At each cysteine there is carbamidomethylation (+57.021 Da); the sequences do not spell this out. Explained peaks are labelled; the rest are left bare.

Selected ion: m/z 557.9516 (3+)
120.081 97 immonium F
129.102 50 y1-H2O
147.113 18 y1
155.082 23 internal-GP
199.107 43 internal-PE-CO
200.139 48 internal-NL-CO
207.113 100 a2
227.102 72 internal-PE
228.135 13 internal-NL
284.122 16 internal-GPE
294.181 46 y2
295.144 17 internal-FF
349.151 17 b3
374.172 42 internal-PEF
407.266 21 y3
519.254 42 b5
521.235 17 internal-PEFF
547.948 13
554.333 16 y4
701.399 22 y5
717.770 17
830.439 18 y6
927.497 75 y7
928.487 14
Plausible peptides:
- SFNLGPEPEFFLFK (confident, 99%)
Modified residues: none
Molecular formula: C83H114N16O21
Theoretical neutral mass: 1670.8344 Da
Mass error: -0.9 ppm
Share of listed intensity explained: 95%
Organism: Streptococcus mutans

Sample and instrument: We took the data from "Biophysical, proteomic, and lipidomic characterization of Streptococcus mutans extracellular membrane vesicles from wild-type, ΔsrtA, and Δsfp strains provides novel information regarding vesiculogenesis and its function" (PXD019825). Sample source (organism): Streptococcus mutans serotype C. The sample: material: cytoplasmic membrane; medium: Terleckyj defined medium; genotype: sfp deletion. The proteins were cleaved with trypsin. MS used: Q Exactive HF.